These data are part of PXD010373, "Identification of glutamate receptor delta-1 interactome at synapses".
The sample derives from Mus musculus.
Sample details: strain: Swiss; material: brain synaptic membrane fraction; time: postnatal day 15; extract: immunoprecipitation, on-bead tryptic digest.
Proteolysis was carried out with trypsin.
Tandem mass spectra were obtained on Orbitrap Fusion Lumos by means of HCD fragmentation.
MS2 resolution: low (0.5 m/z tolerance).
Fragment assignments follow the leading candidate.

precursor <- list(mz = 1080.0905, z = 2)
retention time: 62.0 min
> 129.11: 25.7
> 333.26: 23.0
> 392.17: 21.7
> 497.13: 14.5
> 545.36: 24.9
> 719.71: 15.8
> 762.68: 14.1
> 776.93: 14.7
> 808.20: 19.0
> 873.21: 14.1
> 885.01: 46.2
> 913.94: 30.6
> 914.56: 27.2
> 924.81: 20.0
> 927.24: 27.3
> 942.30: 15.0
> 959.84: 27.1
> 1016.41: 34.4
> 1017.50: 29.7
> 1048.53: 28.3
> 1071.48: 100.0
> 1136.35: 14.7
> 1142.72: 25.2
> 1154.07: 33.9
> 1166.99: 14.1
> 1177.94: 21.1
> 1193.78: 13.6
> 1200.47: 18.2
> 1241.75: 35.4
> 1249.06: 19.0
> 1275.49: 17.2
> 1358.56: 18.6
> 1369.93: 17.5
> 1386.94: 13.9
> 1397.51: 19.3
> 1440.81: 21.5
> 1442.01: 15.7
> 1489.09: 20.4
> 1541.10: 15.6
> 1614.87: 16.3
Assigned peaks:
333.26: y3
545.36: y5
1142.72: y10
1241.75: y11
1369.93: y12
1440.81: y13
942.30: y17++
392.17: b3
1614.87: b14
808.20: b14++
913.94: b16++
129.11: y1-H2O
1071.48: parent-H2O++
Shortlist:
  LYDIDVAKVNTLIRPDGEK, probability 99%
Elemental formula: C96H159N25O31; Monoisotopic mass: 2158.1634 Da; Share of listed intensity explained: 40%; Bonds covered: 8 of 18; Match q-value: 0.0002; Protein: Large ribosomal subunit protein uL23 (Rpl23a, P62751); Protein's organism: Mus musculus